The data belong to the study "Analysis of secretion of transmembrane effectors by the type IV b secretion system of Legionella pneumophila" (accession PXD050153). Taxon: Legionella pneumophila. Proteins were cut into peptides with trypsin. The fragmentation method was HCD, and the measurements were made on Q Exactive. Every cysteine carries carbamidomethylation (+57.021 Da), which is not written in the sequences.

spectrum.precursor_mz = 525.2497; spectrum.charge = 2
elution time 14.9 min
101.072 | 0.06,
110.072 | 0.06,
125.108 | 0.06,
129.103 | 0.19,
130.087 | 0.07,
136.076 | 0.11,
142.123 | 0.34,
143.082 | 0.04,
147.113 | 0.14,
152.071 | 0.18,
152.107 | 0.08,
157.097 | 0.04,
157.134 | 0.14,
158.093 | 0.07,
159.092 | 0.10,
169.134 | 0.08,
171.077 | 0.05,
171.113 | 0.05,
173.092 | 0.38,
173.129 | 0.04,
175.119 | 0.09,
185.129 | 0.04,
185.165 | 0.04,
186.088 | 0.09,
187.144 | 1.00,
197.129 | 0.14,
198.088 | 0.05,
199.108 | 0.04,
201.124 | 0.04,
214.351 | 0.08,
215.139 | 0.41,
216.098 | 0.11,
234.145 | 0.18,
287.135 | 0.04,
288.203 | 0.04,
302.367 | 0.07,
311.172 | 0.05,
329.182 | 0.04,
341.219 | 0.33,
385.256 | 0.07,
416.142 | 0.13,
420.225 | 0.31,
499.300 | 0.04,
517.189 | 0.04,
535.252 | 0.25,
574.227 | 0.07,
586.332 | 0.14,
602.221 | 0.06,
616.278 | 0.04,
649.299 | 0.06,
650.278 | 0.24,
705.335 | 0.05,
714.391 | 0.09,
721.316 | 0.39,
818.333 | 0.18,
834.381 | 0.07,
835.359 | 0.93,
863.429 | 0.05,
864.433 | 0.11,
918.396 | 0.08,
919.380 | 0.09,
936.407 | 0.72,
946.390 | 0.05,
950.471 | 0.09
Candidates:
- ITNADDWSK: almost certain, 99%
Modified residues: none | Elemental formula: C45H68N12O17 | Theoretical neutral mass: 1048.4825 Da | Precursor error: +2.2 ppm | Cleavages seen: 8 of 8 | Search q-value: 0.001 | From protein: Effector protein MavE (mavE, Q5ZT21) | Protein positions: 86-94 | Measured neutral mass: 1048.485 Da | Residues whose order the peaks leave open: none
Interpreted peaks:
  129.103 y1-H2O
  130.087 y1-NH3
  147.113 y1
  158.093 internal-NA-CO
  159.092 imm. W
  186.088 internal-NA
  187.144 a2
  197.129 b2-H2O
  198.088 internal-TN-H2O
  215.139 b2
  216.098 internal-TN
  234.145 y2
  287.135 internal-TNA
  311.172 b3-H2O
  329.182 b3
  416.142 internal-NADD
  420.225 y3
  535.252 y4
  650.278 y5
  721.316 y6
  818.333 y7-NH3
  835.359 y7
  918.396 y8-H2O
  919.380 y8-NH3
  936.407 y8